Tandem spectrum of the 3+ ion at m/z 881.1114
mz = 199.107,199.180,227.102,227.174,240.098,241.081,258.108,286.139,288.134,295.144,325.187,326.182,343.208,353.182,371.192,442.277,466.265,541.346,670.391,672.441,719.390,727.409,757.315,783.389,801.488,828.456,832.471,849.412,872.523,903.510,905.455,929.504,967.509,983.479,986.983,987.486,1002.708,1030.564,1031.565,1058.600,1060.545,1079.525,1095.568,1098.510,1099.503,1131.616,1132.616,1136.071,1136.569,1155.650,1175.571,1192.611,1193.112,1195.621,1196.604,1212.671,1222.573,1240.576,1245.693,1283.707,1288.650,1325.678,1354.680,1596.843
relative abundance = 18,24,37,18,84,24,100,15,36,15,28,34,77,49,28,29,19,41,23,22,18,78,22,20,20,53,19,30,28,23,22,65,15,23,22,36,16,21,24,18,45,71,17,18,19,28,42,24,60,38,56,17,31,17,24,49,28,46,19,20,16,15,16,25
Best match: EQLLGQYLASDIIDMTTGEVVPAR, carrying a sodium ion in place of a proton (+21.982 Da) at an undetermined site
Posterior probability: 90%
Source protein: DNA-directed RNA polymerase subunit beta (rpoB, Q8KG15); Measured neutral mass: 2640.312 Da
Interpreted peaks: internal LL-CO (199.180) | internal LL (227.174) | b2-H2O (240.098) | b2-NH3 (241.081) | b2 (258.108) | internal GEV (286.139) | y3-NH3 (326.182) | y3 (343.208) | b3-H2O (353.182) | b3 (371.192) | y4 (442.277) | b4-H2O (466.265) | y5 (541.346) | y6 (670.391) | y7 (727.409) | y8 (828.456) | y17^2 (905.455) | y9 (929.504) | y18^2 (986.983) | y18^2 iso1 (987.486) | y10 (1060.545) | y20^2 (1079.525) | y21^2 (1136.071) | y21^2 iso1 (1136.569) | y11 (1175.571) | y22^2 (1192.611) | y22^2 iso1 (1193.112) | b11-H2O (1222.573) | b11 (1240.576) | y12 (1288.650)

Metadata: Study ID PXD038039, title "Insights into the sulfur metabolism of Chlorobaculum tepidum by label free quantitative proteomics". The biological source of the sample is Chlorobaculum tepidum TLS. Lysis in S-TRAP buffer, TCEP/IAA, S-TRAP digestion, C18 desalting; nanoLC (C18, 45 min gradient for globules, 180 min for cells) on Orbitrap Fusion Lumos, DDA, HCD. Proteins were proteolysed with trypsin. The spectra were recorded with HCD fragmentation.